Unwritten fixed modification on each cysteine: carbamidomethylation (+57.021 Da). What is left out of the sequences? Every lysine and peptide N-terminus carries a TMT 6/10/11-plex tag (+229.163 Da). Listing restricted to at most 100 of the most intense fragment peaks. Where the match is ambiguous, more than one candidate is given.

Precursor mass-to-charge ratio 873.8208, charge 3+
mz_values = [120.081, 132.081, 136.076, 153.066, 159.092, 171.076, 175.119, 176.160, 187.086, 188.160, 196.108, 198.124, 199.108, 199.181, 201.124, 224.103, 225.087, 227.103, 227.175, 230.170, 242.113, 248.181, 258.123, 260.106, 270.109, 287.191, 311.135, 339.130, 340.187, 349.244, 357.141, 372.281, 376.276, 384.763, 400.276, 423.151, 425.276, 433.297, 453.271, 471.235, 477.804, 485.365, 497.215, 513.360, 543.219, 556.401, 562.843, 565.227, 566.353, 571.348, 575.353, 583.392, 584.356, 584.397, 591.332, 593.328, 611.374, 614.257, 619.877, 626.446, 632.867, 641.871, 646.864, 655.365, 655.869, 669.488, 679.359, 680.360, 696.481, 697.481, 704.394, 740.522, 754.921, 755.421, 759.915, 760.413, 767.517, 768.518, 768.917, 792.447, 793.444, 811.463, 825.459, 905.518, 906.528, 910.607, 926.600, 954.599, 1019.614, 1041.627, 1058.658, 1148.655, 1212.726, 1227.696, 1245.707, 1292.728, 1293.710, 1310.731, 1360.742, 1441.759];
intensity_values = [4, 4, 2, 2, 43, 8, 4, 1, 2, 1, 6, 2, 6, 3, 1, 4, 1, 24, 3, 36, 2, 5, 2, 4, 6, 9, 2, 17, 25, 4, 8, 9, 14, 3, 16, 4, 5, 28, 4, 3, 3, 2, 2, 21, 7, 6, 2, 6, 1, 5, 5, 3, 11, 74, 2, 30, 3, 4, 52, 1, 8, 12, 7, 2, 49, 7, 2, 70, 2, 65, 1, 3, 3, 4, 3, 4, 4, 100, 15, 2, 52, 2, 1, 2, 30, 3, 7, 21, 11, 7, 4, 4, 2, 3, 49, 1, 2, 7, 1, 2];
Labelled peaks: 159.092: immonium W, 199.108: int. PE-CO, 199.181: int. IL-CO, 201.124: int. LS, 227.103: int. PE, 227.175: int. IL, 230.170: intact tag, 258.123: int. AW, 287.191: b1, 340.187: int. PEL, 372.281: a2, 376.276: y1, 400.276: b2, 433.297: y2, 453.271: int. PELL, 485.365: a3, 513.360: b3, 556.401: a4, 566.353: int. PELLL, 584.397: b4, 593.328: y3, 669.488: a5, 680.360: y4, 697.481: b5, 740.522: a6, 768.518: b6, 793.444: y5, 906.528: y6, 926.600: a7, 954.599: b7, 1019.614: y7, 1041.627: b8, 1148.655: y8, 1227.696: y9-H2O, 1245.707: y9, 1310.731: b11-CH4SO, 1360.742: y10
Best candidate: GILAIAWSM(ox)ADPELLLSCGK
Confidence in the match: probable, 90%
Mass error: +7.2 ppm | Matched intensity: 70% | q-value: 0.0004 | Observed mass: 2618.441 Da | Stretches of unproven order: M9-A10

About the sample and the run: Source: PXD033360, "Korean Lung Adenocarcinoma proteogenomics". The sample under study is from Homo sapiens. Recorded for this sample: material: lung tissue; clinical group: never-smoker lung adenocarcinoma without EGFR or ALK alteration; extract: tryptic peptides, high-pH reversed-phase fraction, global proteome; fraction: 5. Proteolysis: trypsin. Note that the data were acquired on Q Exactive with HCD fragmentation.